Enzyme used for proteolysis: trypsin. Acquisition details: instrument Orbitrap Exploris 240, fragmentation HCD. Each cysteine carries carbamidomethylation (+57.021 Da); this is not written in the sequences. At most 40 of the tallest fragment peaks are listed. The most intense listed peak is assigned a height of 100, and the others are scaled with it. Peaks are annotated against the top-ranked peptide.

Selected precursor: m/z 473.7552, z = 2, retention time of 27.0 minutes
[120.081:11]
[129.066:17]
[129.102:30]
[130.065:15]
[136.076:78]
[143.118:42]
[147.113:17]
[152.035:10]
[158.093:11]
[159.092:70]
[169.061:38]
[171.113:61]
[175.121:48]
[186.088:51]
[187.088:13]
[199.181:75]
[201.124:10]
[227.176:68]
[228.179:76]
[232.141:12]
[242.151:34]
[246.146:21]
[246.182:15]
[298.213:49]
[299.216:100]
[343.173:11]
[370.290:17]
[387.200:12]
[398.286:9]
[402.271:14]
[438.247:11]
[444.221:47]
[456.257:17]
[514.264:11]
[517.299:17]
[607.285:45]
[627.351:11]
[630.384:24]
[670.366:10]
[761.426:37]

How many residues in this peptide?
Number of residues: 9.

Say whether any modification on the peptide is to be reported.
No reportable modification.

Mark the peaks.
147.113 y1, 246.182 y2, 402.271 y4, 517.299 y5, 630.384 y6, 761.426 y7, 186.088 b2, 129.102 y1-18, 169.061 b2-17, 158.093 a2

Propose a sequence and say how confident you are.
GQMLDGVVK
Match confidence: secure, 99%
Could also be: none in contention